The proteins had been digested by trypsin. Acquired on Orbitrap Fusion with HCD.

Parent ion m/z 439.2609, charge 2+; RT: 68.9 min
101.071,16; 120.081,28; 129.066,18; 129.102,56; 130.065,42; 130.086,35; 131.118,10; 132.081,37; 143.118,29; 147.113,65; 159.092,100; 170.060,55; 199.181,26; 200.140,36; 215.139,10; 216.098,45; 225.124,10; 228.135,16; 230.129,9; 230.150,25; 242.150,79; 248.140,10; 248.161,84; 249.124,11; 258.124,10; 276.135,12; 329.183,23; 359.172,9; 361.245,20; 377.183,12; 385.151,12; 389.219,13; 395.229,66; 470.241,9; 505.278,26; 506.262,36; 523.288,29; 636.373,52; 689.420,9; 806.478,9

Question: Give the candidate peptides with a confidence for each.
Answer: AGIIQFTK
ID confidence: very strong
Competing matches: nothing close

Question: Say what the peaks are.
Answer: 248.161 [y2]; 242.150 [b3]; 395.229 [y3]; 147.113 [y1]; 129.102 [y1-H2O]; 636.373 [y5]; 506.262 [y4-NH3]; 130.086 [y1-NH3]; 523.288 [y4]; 120.081 [Imm-F]; 505.278 [y4-H2O]; 230.150 [y2-H2O]; 129.066 [b2]; 101.071 [a2]; 389.219 [int IQF]; 377.183 [int QFT]; 276.135 [int QF]; 249.124 [int FT]; 248.140 [int QF-CO]; 359.172 [int QFT-H2O]; 806.478 [y7]

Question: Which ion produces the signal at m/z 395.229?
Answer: m/z 395.229 = y3; the last 3 residues (FTK), charge 1+.

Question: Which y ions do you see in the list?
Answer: y1, y2, y3, y4, y5 and y7.

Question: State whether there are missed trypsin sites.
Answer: Count: 0.

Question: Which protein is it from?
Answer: Oxidoreductase, short chain dehydrogenase/reductase family protein (HMPREF0397_1946, D5RFG1), residues 183 to 190.